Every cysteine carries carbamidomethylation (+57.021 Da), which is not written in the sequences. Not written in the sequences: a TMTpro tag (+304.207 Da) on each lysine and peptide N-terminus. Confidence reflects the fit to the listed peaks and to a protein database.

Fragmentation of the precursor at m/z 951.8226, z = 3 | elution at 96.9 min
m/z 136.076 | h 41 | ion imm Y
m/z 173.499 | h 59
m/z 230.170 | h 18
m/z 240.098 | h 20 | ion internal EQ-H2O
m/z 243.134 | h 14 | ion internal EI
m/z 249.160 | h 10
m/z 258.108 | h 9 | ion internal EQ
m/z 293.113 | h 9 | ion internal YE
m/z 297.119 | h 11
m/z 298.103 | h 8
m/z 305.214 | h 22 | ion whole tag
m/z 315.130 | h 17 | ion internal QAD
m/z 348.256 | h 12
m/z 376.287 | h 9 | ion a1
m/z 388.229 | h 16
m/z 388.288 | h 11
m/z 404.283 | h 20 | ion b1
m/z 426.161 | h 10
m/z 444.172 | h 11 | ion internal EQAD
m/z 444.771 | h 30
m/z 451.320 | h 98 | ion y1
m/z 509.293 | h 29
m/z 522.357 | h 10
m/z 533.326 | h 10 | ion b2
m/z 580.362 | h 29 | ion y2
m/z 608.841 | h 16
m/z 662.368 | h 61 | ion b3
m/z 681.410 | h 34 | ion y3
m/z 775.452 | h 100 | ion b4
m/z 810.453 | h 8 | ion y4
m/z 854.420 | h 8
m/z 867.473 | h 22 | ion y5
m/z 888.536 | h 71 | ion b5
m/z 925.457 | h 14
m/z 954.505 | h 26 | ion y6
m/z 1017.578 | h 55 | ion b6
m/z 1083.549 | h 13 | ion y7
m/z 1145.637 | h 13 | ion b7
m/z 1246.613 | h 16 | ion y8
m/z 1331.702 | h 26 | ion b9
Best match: VEEILEQADYLYESGETEK
Probability: 99%
Mods: only the fixed ones
Formula: C114[13C]14H199N23[15N]4O45
Theoretical neutral mass: 2852.4464 Da
Precursor mass error: -0.2 ppm
Intensity explained: 74%
Measured neutral mass: 2852.446 Da
Stretches of unproven order: A8-D9, Y10-L11

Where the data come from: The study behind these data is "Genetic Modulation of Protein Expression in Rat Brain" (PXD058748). organism=Rattus norvegicus. Sample conditions: material: whole brain. For digestion, trypsin was used. Fragmentation by HCD; spectra measured on Orbitrap Fusion.